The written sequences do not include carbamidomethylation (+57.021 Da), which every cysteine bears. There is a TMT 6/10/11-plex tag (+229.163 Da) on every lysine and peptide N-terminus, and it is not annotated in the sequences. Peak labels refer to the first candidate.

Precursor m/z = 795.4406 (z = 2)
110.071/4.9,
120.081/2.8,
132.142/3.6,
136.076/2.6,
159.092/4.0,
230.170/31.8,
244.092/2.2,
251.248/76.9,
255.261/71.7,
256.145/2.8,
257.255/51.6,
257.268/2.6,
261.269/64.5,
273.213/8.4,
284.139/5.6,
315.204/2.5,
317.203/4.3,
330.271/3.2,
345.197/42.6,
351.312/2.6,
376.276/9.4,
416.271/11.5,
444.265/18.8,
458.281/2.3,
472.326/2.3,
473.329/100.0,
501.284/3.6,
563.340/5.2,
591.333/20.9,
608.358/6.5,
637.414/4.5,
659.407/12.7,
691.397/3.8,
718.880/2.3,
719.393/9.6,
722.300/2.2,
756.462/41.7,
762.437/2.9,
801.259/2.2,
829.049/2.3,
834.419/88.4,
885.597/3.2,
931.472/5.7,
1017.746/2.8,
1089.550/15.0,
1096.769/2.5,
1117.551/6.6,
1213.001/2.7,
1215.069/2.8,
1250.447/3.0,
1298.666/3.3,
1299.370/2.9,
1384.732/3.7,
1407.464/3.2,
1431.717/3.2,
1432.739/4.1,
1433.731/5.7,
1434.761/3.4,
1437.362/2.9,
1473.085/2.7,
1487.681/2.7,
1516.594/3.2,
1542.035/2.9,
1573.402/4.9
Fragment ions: 120.08 = immonium F, 159.09 = immonium W, 230.17 = whole tag, 244.09 = int(QD), 256.15 = int(PW-CO), 284.14 = int(PW), 317.20 = a1, 345.20 = b1, 376.28 = y1, 416.27 = a2, 444.27 = b2, 473.33 = y2, 563.34 = a3, 591.33 = b3, 659.41 = y3, 691.40 = a4, 719.39 = b4, 756.46 = y4, 834.42 = b5, 931.47 = b6, 1089.55 = a7, 1117.55 = b7
Interpretation: DVFQDPWPK
How sure: almost certain
Modifications: only the fixed ones; Error: +0.7 ppm; Bonds covered: 8 of 8; Organism: Mytilus galloprovincialis; Measured neutral mass: 1588.867 Da; Residues whose order the peaks leave open: none

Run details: Organism(s): Mytilus galloprovincialis. Recorded for this sample: run type: fraction series; material: gills; mixed conditions: control, solvent control (acetone) and TDCPP 10 µg/L at 7 and 28 days; extract: high pH reversed-phase peptide fraction; fraction: fraction 5. Digestion was done with trypsin. Tandem mass spectra were obtained on LTQ Orbitrap Elite.